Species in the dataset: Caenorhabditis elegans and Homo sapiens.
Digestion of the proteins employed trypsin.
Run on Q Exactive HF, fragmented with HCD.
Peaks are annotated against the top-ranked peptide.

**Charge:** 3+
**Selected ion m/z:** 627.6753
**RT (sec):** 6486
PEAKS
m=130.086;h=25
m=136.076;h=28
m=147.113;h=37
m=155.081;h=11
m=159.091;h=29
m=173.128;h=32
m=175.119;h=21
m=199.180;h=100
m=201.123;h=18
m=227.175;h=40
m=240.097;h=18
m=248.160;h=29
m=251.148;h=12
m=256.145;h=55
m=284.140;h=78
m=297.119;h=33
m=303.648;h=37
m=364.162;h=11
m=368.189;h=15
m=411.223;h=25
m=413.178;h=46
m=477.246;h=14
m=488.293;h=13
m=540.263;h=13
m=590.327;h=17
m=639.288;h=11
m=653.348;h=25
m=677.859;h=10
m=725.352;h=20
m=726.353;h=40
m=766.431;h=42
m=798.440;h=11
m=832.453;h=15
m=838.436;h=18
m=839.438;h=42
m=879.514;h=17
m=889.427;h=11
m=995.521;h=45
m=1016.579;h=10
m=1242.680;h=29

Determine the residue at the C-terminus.
Lysine (K).

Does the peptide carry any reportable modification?
Negative.

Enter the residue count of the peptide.
It has 15 residues.

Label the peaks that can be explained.
199.180 a2 | 284.140 internal-PW | 256.145 internal-PW-CO | 413.178 internal-PWE | 766.431 y6 | 227.175 b2 | 147.113 y1 | 248.160 y2 | 1242.680 y10 | 159.091 immonium W | 136.076 immonium Y | 653.348 y5 | 411.223 y3 | 130.086 y1-NH3 | 590.327 internal-PEHLI | 879.514 y7 | 477.246 internal-PEHL | 540.263 y4 | 251.148 internal-HL | 364.162 internal-PEH | 1016.579 y8

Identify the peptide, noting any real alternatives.
ILPWEPEHLILEYTK
Estimated probability: 0.99

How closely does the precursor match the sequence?
The computed m/z is 627.6767; the error is therefore -2.3 ppm.

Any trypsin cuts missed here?
Zero.

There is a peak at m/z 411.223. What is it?
The m/z 411.223 peak is y3, meaning the last 3 residues (YTK), charge 1+.

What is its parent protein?
Mitoguardin 1 (MIGA1, Q8NAN2, Homo sapiens), residues 104 to 118.